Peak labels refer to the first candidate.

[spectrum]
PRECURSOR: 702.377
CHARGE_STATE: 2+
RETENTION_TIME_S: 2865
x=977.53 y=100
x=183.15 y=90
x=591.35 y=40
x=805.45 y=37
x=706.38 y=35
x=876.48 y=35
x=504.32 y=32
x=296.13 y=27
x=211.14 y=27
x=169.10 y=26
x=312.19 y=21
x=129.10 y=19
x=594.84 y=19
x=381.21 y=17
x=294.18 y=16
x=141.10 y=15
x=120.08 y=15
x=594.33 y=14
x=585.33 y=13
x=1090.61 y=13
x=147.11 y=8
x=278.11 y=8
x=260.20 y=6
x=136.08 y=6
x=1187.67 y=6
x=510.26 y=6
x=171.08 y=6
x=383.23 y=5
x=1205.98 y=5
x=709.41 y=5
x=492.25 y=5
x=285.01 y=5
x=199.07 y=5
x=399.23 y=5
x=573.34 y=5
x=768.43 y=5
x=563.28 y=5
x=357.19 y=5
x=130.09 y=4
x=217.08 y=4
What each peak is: 120.08 Imm-F | 129.10 y1-H2O | 130.09 y1-NH3 | 147.11 y1 | 183.15 int(PI-CO) | 199.07 b2-H2O | 211.14 int(PI) | 217.08 b2 | 260.20 y2 | 294.18 int(PIT-H2O) | 296.13 b3-H2O | 312.19 int(PIT) | 383.23 int(PITA) | 399.23 int(SPIT) | 504.32 y4 | 510.26 b5-H2O | 573.34 y5-H2O | 585.33 y11-H2O(2+) | 591.35 y5 | 594.33 y11(2+) | 594.84 y11(2+) iso1 | 706.38 y6 | 805.45 y7 | 876.48 y8 | 977.53 y9 | 1090.61 y10 | 1187.67 y11
Assignment: ESPITAVDSPFLK - very high
Calculated mass: 1402.7344 Da
Share of listed intensity explained: 85%
Species: Homo sapiens

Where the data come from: The sample is from Homo sapiens. The data were collected using HCD fragmentation.